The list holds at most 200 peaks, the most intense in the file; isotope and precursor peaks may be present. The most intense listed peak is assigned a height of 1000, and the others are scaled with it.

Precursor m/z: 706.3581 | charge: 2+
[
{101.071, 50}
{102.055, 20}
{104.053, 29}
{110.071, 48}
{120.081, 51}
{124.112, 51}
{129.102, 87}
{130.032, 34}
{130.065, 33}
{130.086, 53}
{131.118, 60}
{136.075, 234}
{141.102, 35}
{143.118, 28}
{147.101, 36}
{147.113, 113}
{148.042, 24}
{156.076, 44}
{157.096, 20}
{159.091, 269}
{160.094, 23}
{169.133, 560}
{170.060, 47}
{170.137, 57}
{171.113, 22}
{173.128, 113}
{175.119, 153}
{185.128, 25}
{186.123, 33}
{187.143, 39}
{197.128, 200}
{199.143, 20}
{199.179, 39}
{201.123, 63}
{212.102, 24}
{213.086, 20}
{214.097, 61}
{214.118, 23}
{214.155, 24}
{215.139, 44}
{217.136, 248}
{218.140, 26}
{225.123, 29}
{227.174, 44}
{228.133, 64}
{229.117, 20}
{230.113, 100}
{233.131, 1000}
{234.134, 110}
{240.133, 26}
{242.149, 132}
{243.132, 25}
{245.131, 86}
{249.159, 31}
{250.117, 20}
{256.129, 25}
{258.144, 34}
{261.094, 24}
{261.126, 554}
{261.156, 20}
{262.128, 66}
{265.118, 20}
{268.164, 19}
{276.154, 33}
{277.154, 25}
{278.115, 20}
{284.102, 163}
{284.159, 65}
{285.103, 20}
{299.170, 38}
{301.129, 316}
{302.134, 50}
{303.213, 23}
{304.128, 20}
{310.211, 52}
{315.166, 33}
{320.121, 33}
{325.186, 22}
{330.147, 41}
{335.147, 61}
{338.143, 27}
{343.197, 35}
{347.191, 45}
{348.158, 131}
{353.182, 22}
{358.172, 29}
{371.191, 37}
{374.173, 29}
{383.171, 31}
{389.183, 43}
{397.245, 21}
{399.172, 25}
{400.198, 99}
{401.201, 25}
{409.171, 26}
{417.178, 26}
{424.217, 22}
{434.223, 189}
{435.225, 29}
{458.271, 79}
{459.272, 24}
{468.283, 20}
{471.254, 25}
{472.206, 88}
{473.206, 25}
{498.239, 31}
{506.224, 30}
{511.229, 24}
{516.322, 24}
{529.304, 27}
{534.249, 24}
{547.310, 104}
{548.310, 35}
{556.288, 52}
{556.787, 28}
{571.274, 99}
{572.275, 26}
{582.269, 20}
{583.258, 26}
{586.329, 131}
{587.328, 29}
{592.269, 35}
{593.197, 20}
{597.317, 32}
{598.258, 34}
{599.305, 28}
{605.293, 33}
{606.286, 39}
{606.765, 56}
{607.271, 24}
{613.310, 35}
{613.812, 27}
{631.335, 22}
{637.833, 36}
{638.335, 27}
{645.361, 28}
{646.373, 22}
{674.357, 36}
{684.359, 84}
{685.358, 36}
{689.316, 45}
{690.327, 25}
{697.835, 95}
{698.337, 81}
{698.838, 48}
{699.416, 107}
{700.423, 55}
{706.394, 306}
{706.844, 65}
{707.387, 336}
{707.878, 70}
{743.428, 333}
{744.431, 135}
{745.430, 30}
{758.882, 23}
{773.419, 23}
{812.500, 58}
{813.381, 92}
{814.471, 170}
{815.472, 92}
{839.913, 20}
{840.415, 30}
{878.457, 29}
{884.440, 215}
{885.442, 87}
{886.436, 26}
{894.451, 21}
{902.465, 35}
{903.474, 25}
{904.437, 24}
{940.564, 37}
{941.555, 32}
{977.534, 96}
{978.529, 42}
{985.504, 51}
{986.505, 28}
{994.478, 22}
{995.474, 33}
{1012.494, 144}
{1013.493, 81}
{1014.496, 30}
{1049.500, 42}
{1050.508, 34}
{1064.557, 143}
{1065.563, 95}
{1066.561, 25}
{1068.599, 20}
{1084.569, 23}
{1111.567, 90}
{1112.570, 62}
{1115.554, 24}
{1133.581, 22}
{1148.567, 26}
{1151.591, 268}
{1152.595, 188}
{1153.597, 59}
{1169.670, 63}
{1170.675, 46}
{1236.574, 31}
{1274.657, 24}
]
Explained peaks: 147.113 y1 | 276.154 y2 | 347.191 y3 | 434.223 y4 | 547.310 y5 | 646.373 y6 | 743.428 y7 | 814.471 y8 | 977.534 y9 | 1064.557 y10 | 1151.591 y11 | 261.126 b2 | 348.158 b3 | 598.258 b5 | 129.102 y1-H2O | 130.086 y1-NH3 | 258.144 y2-H2O | 529.304 y5-H2O | 1133.581 y11-H2O | 197.128 b2-CH4SO | 284.159 b3-CH4SO | 330.147 b3-H2O | 371.191 b4-CH4SO | 417.178 b4-H2O | 605.293 b6-CH4SO | 233.131 a2 | 674.357 parent-CH4SO++ | 697.835 parent-NH3++ | 268.164 internal APV | 310.211 internal PVI | 397.245 internal PVIS | 401.201 internal ISAE | 409.171 internal SSYA | 468.283 internal PVISA | 102.055 imm(E) | 104.053 imm(M) | 136.075 imm(Y) | 234.134 a2 isotope | 262.128 b2 isotope | 435.225 y4 isotope | 548.310 y5 isotope | 698.337 parent-NH3++ isotope | 698.838 parent-NH3++ 2nd isotope | 744.431 y7 isotope | 745.430 y7 2nd isotope | 815.472 y8 isotope | 978.529 y9 isotope | 1065.563 y10 isotope | 1066.561 y10 2nd isotope | 1152.595 y11 isotope | 1153.597 y11 2nd isotope
Ranked matches:
1. M[Oxidation]LSSYAPVISAEK, confident, 99%
Calculated mass: 1410.7065 Da
Matched intensity: 40%
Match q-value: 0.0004
Measured neutral mass: 1410.702 Da

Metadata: Sample organism: Arabidopsis thaliana. Recorded for this sample: material: anthers; time: flower stage 12-15; genotype: QQS overexpression (35S:QQS-GFP); extract: anti-GFP immunoprecipitation. Peptides were produced with trypsin as the protease. How were the spectra acquired? On LTQ, using HCD.